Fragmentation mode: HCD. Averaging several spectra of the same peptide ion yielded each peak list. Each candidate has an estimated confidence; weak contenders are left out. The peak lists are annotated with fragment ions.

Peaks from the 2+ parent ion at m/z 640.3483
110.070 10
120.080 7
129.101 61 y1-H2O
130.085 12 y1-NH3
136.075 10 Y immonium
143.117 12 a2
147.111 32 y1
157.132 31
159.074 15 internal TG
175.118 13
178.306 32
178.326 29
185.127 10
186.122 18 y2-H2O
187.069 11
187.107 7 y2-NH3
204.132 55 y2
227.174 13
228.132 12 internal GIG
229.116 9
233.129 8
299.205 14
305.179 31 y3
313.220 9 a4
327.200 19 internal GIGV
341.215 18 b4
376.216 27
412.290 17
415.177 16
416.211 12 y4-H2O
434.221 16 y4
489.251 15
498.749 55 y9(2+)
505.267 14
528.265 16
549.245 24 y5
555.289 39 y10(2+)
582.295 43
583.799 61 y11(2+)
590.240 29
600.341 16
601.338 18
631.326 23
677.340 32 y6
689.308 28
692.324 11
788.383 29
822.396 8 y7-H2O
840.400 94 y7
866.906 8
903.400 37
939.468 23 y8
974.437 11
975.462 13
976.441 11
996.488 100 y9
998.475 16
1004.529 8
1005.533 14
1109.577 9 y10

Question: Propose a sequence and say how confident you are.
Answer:
#1 LGIGVYKDETGK: 0.99

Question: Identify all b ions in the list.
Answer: b4.

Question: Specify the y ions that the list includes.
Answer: y1, y2, y3, y4, y5, y6, y7, y8, y9, y10 and y11.

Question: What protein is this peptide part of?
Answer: Aspartate aminotransferase (aspC, P00509), residues 31 to 42.